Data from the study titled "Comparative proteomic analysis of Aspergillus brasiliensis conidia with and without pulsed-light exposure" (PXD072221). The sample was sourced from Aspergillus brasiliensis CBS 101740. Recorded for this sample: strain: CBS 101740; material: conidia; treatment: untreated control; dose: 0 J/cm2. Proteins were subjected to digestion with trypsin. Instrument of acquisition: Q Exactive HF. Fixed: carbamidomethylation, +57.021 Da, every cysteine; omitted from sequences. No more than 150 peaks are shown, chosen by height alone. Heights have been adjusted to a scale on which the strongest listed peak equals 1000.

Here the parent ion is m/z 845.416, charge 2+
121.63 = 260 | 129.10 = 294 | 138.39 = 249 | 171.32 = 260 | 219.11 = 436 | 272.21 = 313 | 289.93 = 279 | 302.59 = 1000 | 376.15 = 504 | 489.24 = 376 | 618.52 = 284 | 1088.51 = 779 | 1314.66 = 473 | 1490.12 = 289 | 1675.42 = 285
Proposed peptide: M[Oxidation]VELLSESYNPHVR [0.60]
Measured neutral mass: 1688.817 Da
Annotation:
ion	m/z
a2+	219.11
b3+	376.15
b4+	489.24
y9+	1088.51
y11+	1314.66